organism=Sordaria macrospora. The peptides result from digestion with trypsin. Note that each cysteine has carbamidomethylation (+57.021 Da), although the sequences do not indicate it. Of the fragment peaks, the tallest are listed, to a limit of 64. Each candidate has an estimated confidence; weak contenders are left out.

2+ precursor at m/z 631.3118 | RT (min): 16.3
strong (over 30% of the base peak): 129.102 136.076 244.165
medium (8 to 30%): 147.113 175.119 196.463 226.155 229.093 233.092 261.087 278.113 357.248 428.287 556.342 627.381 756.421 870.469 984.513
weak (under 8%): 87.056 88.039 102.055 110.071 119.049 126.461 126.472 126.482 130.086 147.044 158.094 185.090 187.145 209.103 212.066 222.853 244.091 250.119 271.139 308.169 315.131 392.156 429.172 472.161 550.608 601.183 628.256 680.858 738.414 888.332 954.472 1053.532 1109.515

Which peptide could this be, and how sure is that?
YNNNEAQALPK [confident, 99%]

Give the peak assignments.
  87.056 immonium N
  102.055 immonium E
  129.102 y_1-H2O
  130.086 y_1-NH3
  136.076 immonium Y
  147.113 y_1
  226.155 y_2-H2O
  229.093 int NN
  244.091 int NE
  244.165 y_2
  250.119 a_2
  261.087 b_2-NH3
  271.139 int AQA
  278.113 b_2
  315.131 int NEA
  357.248 y_3
  392.156 b_3
  428.287 y_4
  429.172 int NNEA
  556.342 y_5
  627.381 y_6
  738.414 y_7-H2O
  756.421 y_7
  870.469 y_8
  984.513 y_9

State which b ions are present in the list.
b2 and b3.

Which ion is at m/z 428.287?
The m/z 428.287 peak is y_4, meaning the last 4 residues (ALPK), charge 1+.